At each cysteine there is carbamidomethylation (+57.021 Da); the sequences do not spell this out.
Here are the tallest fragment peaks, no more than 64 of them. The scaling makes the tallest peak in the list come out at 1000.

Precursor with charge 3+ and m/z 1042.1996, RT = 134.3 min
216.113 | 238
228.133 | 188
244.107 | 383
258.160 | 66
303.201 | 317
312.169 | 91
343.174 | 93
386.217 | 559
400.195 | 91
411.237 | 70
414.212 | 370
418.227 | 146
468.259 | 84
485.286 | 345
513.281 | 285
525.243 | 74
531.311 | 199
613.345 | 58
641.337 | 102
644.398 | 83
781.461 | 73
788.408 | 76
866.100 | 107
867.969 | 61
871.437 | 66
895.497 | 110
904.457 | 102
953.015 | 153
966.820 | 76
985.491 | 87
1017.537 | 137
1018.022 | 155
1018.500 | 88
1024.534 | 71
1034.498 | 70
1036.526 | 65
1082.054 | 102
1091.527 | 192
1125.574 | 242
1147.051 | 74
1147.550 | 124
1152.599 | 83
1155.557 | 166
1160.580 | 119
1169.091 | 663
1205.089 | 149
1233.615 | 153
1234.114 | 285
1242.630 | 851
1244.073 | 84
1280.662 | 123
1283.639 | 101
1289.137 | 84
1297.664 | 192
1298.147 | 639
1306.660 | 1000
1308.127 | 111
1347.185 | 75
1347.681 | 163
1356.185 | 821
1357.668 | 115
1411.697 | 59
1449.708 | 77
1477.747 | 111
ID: GLGWVQFSSEEGLRNALQQENHIIDGVK - near certain
Mods: none
Calculated mass: 3123.5738 Da
Error: +1.0 ppm
Explained intensity: 81%
Bonds covered: 20 of 27
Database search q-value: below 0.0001
Protein match: SRA stem-loop-interacting RNA-binding protein, mitochondrial (SLIRP, Q9GZT3)
Location: 61-88
Measured neutral mass: 3123.577 Da
Assignments:
int GW-CO 216.113
b3 228.133
int GW 244.107
y3 303.201
int GWV 343.174
a4 386.217
b4 414.212
y4 418.227
a5 485.286
b5 513.281
y5 531.311
a6 613.345
b6 641.337
y6 644.398
y7 781.461
b7 788.408
y15++ 867.969
y8 895.497
y17++ 953.015
y26+++ 985.491
y18++ 1017.537
y9 1024.534
prec-NH3+++ 1036.526
y19++ 1082.054
b10 1091.527
y20++ 1125.574
y10 1152.599
y21-NH3++ 1160.580
y21++ 1169.091
y22-H2O++ 1233.615
y22-NH3++ 1234.114
y22++ 1242.630
y11 1280.662
b23-NH3++ 1289.137
y23-NH3++ 1298.147
y23++ 1306.660
y24-H2O++ 1347.185
y24-NH3++ 1347.681
y24++ 1356.185
b25++ 1411.697
y26++ 1477.747

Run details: Species listed for the study: Homo sapiens and Mus musculus. Digestion enzyme: trypsin. Acquisition instrument: Q Exactive.